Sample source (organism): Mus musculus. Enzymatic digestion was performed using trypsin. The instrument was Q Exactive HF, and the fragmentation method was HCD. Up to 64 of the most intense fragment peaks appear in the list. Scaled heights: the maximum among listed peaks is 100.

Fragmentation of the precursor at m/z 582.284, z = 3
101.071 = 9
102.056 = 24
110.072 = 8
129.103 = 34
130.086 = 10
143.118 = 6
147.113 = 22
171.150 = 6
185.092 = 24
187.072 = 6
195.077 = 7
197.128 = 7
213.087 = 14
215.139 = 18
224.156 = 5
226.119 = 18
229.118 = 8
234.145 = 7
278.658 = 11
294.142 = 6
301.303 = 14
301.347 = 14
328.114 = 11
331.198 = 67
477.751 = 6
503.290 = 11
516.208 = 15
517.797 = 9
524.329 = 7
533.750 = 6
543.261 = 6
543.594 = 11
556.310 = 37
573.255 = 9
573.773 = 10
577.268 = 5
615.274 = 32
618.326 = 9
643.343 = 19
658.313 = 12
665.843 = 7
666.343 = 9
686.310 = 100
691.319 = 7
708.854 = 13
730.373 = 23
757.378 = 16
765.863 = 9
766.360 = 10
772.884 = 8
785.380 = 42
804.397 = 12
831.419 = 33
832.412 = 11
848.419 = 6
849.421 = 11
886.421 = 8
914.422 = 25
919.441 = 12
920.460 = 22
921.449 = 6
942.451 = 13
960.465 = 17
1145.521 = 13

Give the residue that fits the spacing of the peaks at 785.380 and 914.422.
Taking the difference yields 129.042, in agreement with glutamate (E), residue mass 129.043.

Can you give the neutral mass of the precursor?
In daltons, 1743.830, from (m/z − 1.00728) × 3.

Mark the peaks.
{"101.07": "immonium Q", "102.06": "immonium E", "129.10": "y1-H2O", "130.09": "y1-NH3", "147.11": "y1", "185.09": "int SP", "226.12": "int PQ", "229.12": "int EV", "234.15": "y2", "278.66": "y5²⁺", "331.20": "y3", "516.21": "b4", "556.31": "y5", "615.27": "b5", "643.34": "y6", "658.31": "a6", "686.31": "b6", "730.37": "y7", "785.38": "b7", "831.42": "y8", "914.42": "b8", "942.45": "y9-H2O", "960.47": "y9"}

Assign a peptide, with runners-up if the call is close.
  DRDEVAVETSSPQPSK (99%)

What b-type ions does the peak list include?
b4, b5, b6, b7 and b8.